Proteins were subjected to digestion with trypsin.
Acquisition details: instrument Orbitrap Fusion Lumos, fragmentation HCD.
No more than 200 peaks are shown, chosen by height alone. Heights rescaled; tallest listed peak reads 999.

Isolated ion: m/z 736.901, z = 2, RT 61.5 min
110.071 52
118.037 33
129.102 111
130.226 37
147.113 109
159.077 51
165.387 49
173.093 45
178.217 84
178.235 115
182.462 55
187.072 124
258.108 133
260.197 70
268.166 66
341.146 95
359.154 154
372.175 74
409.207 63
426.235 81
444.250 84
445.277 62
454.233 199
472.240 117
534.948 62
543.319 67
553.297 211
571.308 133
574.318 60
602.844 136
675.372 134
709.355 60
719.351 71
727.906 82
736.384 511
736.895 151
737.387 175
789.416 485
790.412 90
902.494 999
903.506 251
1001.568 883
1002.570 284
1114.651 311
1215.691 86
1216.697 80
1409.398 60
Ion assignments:
* 147.113 = y1
* 260.197 = y2
* 445.277 = y4
* 574.318 = y5
* 675.372 = y6
* 789.416 = y7
* 902.494 = y8
* 1001.568 = y9
* 1114.651 = y10
* 1215.691 = y11
* 187.072 = b2
* 258.108 = b3
* 359.154 = b4
* 472.240 = b5
* 571.308 = b6
* 129.102 = y1-H2O
* 341.146 = b4-H2O
* 454.233 = b5-H2O
* 553.297 = b6-H2O
* 159.077 = a2
* 173.093 = internal AT
* 790.412 = y7 M+1
* 1002.570 = y9 M+1
* 1216.697 = y11 M+1
Best match: GEATLVINTEANLK
P(correct): 0.99
Intensity explained: 67%
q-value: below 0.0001
Neutral mass: 1471.787 Da
Order not shown by the fragments: G1-E2, A11-N12